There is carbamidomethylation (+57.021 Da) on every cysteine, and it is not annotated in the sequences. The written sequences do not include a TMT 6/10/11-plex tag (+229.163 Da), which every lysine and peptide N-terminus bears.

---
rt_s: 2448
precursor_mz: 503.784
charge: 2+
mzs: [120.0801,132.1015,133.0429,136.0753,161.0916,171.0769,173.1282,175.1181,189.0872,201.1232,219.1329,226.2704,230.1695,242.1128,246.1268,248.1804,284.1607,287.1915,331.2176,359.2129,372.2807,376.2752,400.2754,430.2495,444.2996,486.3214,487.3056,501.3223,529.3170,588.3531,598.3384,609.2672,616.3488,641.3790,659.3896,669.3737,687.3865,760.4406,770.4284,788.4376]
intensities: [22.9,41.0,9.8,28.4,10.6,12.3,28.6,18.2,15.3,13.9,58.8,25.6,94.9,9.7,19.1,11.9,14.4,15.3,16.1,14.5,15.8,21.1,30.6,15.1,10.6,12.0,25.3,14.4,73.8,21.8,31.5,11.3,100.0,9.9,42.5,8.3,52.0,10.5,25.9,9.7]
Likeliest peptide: GLESATSL
Match probability: 99%
Other candidates: none
Modifications: only the fixed ones
Calculated monoisotopic mass: 1005.5545 Da
Matched intensity: 68%
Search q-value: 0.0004
Source protein: Ribonuclease H2 subunit A (RNASEH2A, O75792)
Protein positions: 292-299
Protein's organism: Homo sapiens
Measured neutral mass: 1005.553 Da
Peak assignments: y1 (132.1015), int(TS-CO) (161.0916), int(TS-H2O) (171.0769), int(TS) (189.0872), y2-H2O (201.1232), y2 (219.1329), cleaved tag (230.1695), b1 (287.1915), a2 (372.2807), b2 (400.2754), a3 (501.3223), b3 (529.3170), a4 (588.3531), b4-H2O (598.3384), b4 (616.3488), a5 (659.3896), b5-H2O (669.3737), b5 (687.3865), a6 (760.4406), b6-H2O (770.4284), b6 (788.4376)

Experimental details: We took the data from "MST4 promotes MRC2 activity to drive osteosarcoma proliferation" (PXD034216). Species: Homo sapiens. Conditions of this sample: strain: SaOS-2; material: osteosarcoma cells; tmt mix: MST4 overexpression and empty vector control, three replicates each. The enzyme used for digestion was trypsin. Instrument used: Orbitrap Fusion. Fragmentation used: HCD.